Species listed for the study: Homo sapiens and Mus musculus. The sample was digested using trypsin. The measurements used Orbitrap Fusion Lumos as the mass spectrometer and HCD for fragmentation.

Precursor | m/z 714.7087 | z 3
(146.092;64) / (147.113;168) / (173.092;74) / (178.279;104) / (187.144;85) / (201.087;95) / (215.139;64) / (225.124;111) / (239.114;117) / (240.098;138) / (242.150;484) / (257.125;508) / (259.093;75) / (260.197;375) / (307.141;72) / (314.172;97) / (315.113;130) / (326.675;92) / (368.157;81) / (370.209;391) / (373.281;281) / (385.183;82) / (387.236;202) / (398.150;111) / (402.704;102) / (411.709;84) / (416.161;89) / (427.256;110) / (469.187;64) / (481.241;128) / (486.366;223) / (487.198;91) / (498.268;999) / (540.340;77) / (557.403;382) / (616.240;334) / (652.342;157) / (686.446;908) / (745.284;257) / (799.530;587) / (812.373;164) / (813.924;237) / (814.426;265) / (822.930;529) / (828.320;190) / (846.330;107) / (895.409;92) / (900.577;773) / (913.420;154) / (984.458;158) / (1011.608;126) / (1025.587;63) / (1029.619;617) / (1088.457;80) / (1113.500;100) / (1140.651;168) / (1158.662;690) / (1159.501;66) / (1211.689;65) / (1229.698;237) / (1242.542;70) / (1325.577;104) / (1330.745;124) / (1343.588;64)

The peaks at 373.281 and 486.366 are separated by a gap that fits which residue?
They sit 113.085 apart, and that matches leucine or isoleucine (L/I) (residue mass 113.084).

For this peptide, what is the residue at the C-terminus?
Lysine, K.

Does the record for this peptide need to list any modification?
Yes, the peptide carries carbamidomethylation on C7.

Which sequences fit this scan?
LQQQPGC(+57.02)TAEETLEALILK [0.99]

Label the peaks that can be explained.
147.11 = y1 | 173.09 = internal TA | 187.14 = y3^2 | 201.09 = internal AE | 215.14 = internal TL | 225.12 = b2-NH3 | 242.15 = b2 | 257.13 = internal QQ | 259.09 = internal EE | 260.20 = y2 | 314.17 = internal LEA | 315.11 = internal PGC(+57.02) | 370.21 = b3 | 373.28 = y3 | 385.18 = internal QQQ | 416.16 = internal PGC(+57.02)T | 427.26 = internal LEAL | 481.24 = b4-NH3 | 486.37 = y4 | 487.20 = internal PGC(+57.02)TA | 498.27 = b4 | 557.40 = y5 | 616.24 = internal PGC(+57.02)TAE | 652.34 = b6 | 686.45 = y6 | 799.53 = y7 | 812.37 = b7 | 813.92 = y15-H2O^2 | 814.43 = y15-H2O^2 M+1 | 822.93 = y15^2 | 895.41 = b8-H2O | 900.58 = y8 | 913.42 = b8 | 984.46 = b9 | 1011.61 = y9-H2O | 1029.62 = y9 | 1113.50 = b10 | 1140.65 = y10-H2O | 1158.66 = y10 | 1211.69 = y11-H2O | 1229.70 = y11 | 1242.54 = b11 | 1325.58 = b12-H2O | 1330.75 = y12 | 1343.59 = b12

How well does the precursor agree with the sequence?
By calculation the m/z is 714.7085, which means an error of +0.2 ppm.

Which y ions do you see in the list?
y1, y2, y3, y4, y5, y6, y7, y8, y9, y10, y11, y12 and y15.

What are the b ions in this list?
b2, b3, b4, b6, b7, b8, b9, b10, b11 and b12.

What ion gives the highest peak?
What appears at m/z 498.268 is b4, namely the first 4 residues (LQQQ), charge 1+.